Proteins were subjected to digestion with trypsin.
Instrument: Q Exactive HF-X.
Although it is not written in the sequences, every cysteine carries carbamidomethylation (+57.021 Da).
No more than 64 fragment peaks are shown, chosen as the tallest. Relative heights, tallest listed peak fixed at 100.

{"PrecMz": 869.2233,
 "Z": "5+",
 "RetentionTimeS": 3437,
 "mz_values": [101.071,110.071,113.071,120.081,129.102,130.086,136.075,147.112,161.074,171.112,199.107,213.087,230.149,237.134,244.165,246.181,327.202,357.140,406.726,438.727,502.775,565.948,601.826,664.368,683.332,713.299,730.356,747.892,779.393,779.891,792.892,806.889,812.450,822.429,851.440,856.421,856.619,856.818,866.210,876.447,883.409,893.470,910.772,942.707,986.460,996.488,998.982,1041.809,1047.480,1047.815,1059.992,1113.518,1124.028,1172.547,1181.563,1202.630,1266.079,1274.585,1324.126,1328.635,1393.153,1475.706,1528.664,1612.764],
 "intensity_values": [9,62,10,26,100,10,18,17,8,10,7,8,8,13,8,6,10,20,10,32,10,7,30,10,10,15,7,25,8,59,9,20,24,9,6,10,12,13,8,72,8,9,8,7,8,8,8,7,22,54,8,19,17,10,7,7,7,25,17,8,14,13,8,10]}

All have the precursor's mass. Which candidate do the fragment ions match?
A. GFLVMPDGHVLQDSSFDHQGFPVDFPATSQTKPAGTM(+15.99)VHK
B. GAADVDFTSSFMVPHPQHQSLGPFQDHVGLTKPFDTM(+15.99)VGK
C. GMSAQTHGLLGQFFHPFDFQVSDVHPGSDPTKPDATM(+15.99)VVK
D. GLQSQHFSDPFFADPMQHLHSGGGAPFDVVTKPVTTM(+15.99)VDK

C
Totals of matched b and y ions: 2 for A, 1 for B, 28 for C and 2 for D.

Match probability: 99%
Marked peaks: {"y1-H2O": 129.102, "y8": 876.447, "immonium H": 110.071, "y15++": 779.891, "b29+++ 13C": 1047.815, "y8++": 438.727, "y11++": 601.826, "immonium F": 120.081, "y15-CH4SO++": 747.892, "b23++": 1274.585, "y8-CH4SO": 812.450, "b29+++": 1047.480, "b15++": 806.889, "int(PGSD)": 357.140, "b31+++": 1113.518, "b20++": 1124.028, "y1": 147.112, "b24++": 1324.126, "b7": 713.299, "b14": 1475.706, "int(VH)": 237.134, "parent-CH4SO^5 13C2": 856.818, "parent-CH4SO^5 13C": 856.619, "b15": 1612.764, "y1-NH3": 130.086, "y6": 664.368, "parent-CH4SO^5": 856.421, "y8-CH4SO++": 406.726, "int(PTK)": 327.202, "y9++": 502.775, "int(GL)": 171.112, "immonium Q": 101.071, "b19++": 1059.992, "b10": 996.488, "a2": 161.074, "y7": 779.393, "int(DP)": 213.087, "b13": 1328.635, "b9": 883.409, "b18++": 986.460, "y25+++": 910.772, "y19++": 998.982, "int(TK)": 230.149, "y11": 1202.630, "b23-NH3++": 1266.079, "b12": 1181.563, "y16+++": 565.948, "int(PT)": 199.107, "y2": 246.181}